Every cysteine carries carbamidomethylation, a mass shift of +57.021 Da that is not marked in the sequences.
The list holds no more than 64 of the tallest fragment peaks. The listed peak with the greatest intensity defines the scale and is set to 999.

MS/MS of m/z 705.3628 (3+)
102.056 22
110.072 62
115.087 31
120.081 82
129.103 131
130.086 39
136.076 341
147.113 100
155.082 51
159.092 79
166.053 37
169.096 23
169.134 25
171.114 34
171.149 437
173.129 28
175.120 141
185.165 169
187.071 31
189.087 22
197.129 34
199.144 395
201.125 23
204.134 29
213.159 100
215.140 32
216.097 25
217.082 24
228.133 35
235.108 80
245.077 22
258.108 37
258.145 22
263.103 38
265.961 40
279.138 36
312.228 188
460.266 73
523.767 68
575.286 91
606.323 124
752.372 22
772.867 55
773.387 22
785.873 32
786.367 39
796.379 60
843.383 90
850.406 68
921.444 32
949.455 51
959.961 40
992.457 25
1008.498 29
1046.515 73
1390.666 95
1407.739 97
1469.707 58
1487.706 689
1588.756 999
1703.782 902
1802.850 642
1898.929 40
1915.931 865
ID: VVLVDTPGVLENSTDDRER (confidence 99%)
Modifications: none
Formula: C88H148N26O34
Bond coverage: 9 of 18
Source protein: Sarcalumenin (Tb10.61.1710, Q388B5)
Organism: Trypanosoma brucei
Precursor neutral mass: 2113.067 Da
Order taken from the database: G8-D15, R17-E18
Marked peaks:
- immonium E, 102.056
- int(PG), 155.082
- a2, 171.149
- y1, 175.120
- int(VL-CO), 185.165
- int(ST), 189.087
- b2, 199.144
- int(VL), 213.159
- int(DT), 217.082
- y4-H2O^2+, 279.138
- b3, 312.228
- y3, 460.266
- y4, 575.286
- y14-H2O^2+, 785.873
- y14-NH3^2+, 786.367
- y15-H2O^2+, 843.383
- y17-H2O^2+, 949.455
- y12, 1390.666
- b14-NH3, 1407.739
- y13-H2O, 1469.707
- y13, 1487.706
- y14, 1588.756
- y15, 1703.782
- y16, 1802.850
- y17-NH3, 1898.929
- y17, 1915.931

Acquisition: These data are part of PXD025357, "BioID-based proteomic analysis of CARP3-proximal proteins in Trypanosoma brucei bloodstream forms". The biological material was derived from Trypanosoma brucei. Peptides were generated by digestion with trypsin. Recorded on Q Exactive. Peaks come from MaxQuant's processed lists, in which most multiply charged fragments are given as 1+.